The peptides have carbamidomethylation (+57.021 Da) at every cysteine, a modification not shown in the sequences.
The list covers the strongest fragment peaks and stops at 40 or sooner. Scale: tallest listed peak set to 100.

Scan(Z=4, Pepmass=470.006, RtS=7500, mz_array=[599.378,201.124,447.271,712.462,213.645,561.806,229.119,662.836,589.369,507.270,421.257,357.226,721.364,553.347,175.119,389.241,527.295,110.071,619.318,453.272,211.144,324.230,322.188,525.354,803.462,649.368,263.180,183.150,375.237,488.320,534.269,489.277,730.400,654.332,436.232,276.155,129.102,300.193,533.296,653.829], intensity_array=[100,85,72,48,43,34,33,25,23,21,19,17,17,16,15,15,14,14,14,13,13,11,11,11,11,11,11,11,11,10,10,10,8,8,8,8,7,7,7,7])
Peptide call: LRSPVSDGGDPLRPASPR [0.90]
Modified residues: none
Monoisotopic mass: 1875.9915 Da
Matched intensity: 29%
Bond coverage: 8 of 17
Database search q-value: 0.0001
From protein: Putative glutamine amidotransferase Rv2859c (Rv2859c, O33341)
Organism: Mycobacterium tuberculosis
Neutral mass: 1875.995 Da
Peak assignments: 175.119 y1 +R | 527.295 y5 | 447.271 y8^2+ +PLR | 533.296 y10^2+ +GD | 561.806 y11^2+ +G | 619.318 y12^2+ +D | 662.836 y13^2+ +S | 357.226 b3 +LRS | 553.347 b5 +PV | 653.829 y13-18^2+ | 525.354 a5 | 654.332 y13-18^2+ iso1

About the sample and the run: Organism(s): Mycobacterium tuberculosis H37Rv. The study uses induction of the ribosome-stalling toxin VapC4 in Mycobacterium tuberculosis to find newly synthesized proteins and help annotate open reading frames. A vapC4 expression plasmid was induced (or not) with anhydrotetracycline in a parental strain and a vapBC4 deletion strain, and nascent proteins were labelled and enriched. Protease for the digest: trypsin. MS/MS acquired on Orbitrap Eclipse.